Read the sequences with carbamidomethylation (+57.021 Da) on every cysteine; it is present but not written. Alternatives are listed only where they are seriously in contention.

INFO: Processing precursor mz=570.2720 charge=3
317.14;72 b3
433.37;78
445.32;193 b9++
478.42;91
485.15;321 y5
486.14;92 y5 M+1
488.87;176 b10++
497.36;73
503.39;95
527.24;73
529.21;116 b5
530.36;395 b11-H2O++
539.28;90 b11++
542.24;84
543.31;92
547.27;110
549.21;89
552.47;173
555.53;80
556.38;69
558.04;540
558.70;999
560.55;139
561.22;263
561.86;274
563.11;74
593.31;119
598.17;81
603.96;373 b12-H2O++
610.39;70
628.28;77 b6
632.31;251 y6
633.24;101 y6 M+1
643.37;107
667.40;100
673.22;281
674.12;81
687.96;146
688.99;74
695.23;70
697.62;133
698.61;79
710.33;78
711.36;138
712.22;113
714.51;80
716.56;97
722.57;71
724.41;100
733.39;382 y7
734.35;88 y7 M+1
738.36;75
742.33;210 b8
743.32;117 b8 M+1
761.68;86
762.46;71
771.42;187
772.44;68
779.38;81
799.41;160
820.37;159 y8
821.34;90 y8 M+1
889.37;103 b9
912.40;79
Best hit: CGVPDVGGFSTFPGSPK (0.99)
Calculated mass: 1707.7927 Da | Share of listed intensity explained: 35% | Bond coverage: 8 of 16 | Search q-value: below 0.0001 | Neutral mass: 1707.794 Da | Stretches of unproven order: C1-V3, P4-D5, P13-K17

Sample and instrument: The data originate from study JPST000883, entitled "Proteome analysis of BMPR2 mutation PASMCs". Organism: Mus musculus. Sample details: material: pulmonary artery smooth muscle cells; genotype: BMPR2 mutant, PERK conditional knockout; treatment: hypoxia. Protease for the digest: trypsin. The instrument in this experiment was Orbitrap Fusion ETD. MS2 resolution: low (0.5 m/z tolerance).